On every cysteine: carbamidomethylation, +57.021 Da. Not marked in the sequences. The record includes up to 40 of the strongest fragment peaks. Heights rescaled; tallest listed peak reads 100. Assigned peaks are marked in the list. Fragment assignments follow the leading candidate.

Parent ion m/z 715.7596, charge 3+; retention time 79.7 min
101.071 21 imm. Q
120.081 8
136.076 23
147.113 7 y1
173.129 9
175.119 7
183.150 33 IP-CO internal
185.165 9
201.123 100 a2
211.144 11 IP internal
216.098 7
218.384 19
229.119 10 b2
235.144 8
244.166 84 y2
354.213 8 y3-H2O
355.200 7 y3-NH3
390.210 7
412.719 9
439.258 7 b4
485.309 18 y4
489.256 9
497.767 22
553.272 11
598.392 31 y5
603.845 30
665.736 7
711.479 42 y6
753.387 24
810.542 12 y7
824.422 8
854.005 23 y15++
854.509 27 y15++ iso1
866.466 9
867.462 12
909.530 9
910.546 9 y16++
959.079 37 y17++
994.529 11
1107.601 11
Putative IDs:
  DIPLLDRDNIGLVLLLQPK (prob. 0.99)
PTMs: none
Elemental formula: C98H169N25O28
Calculated mass: 2144.2569 Da
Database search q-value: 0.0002
Protein's organism: Mus musculus
Observed mass: 2144.257 Da
Order not shown by the fragments: D1-I2, L5-L12, L16-Q17

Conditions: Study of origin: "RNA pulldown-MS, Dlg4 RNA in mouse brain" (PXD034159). The material is from Mus musculus. Adult mouse brain lysate incubated with 5'-biotin RNA probes (A or m6A) on streptavidin-agarose, washed, eluted with free biotin; LC-MS/MS on Q Exactive HF, some runs by MudPIT. The sample: material: brain lysate; extract: RNA pulldown eluate (biotin elution). Protease: trypsin. The peptides were measured on Q Exactive HF.